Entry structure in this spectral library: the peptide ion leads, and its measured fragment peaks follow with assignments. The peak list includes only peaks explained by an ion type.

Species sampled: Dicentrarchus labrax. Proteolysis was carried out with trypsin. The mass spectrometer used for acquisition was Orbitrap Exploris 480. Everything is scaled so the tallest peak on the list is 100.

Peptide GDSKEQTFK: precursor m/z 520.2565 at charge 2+
120.081 33 F immonium
129.102 100 y1-18
130.087 28 y1-17
145.061 10 a2
147.113 47 y1
173.056 16 b2
294.182 18 y2
370.173 5 b4-18
382.202 4 y6-17(2+)
390.718 15 y6(2+)
395.230 12 y3
425.226 9 y7-18(2+)
434.233 65 y7(2+)
491.746 9 y8(2+)
499.210 5 b5-18
505.275 4 y4-18
506.266 5 y4-17
511.252 14 parent-18(2+)
517.227 6 b5
523.286 9 y4
634.320 12 y5-18
645.281 6 b6
652.331 57 y5
728.322 7 b7-18
746.331 8 b7
780.428 13 y6
867.457 17 y7
Confidence: 99%

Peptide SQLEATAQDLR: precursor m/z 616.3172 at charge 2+
175.119 18 y1
188.103 5 a2
198.087 5 b2-18
199.071 11 b2-17
215.139 8 int. LE-28
216.098 100 b2
243.133 9 int. LE
288.203 33 y2
312.155 4 b3-17
329.181 14 b3
458.221 4 b4
531.290 6 y4
563.793 4 y10-18(2+)
602.324 18 y5
607.810 6 parent-17(2+)
703.372 28 y6
756.392 4 y7-18
757.387 4 y7-17
774.410 52 y7
885.441 7 y8-18
903.453 62 y8
1016.537 69 y9
Confidence: 99%

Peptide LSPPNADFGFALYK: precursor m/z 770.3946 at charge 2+
120.081 99 F immonium
129.102 59 y1-18
130.086 13 y1-17
136.076 52 Y immonium
147.113 23 y1
201.123 10 b2
310.177 21 y2
621.812 18 y11(2+)
670.339 100 y12(2+)
681.364 10 y6-17
845.455 7 y7
960.483 8 y8
1145.565 9 y10
1242.617 22 y11
Confidence: 99%

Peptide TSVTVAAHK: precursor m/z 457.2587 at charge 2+
129.102 12 y1-18
130.086 13 y1-17
143.081 12 int. AA
147.113 23 y1
159.113 13 int. SV-28
161.092 48 a2
171.076 12 b2-18
173.128 9 int. VT-28
187.107 5 int. SV
189.087 54 b2
201.123 11 int. VT
209.103 4 int. AH
266.161 11 y2-18
270.145 30 b3-18
280.140 4 int. AAH
284.171 26 y2
288.155 6 b3
313.684 6 y6(2+)
343.196 3 int. TVAA
355.209 11 y3
363.219 10 y7(2+)
371.191 6 b4-18
379.209 4 int. VAAH
389.202 4 b4
397.728 3 y8-18(2+)
406.734 8 y8(2+)
408.236 3 y4-18
426.245 32 y4
448.254 3 parent-18(2+)
525.314 31 y5
608.351 8 y6-18
626.361 100 y6
707.418 5 y7-18
725.430 47 y7
794.453 3 y8-18
812.462 14 y8
Confidence: 99%

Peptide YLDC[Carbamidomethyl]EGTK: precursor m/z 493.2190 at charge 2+
129.102 6 y1-18
130.086 3 y1-17
136.076 100 Y immonium
147.113 4 y1
248.160 3 y2
249.160 39 a2
276.065 3 int. DC[Carbamidomethyl]
277.154 4 b2
305.182 10 y3
405.107 2 int. DC[Carbamidomethyl]E
416.214 2 y4-18
434.223 4 y4
462.127 2 int. DC[Carbamidomethyl]EG
576.242 1 y5-18
594.255 12 y5
691.271 4 y6-18
709.282 53 y6
804.354 2 y7-18
822.366 25 y7
Confidence: 99%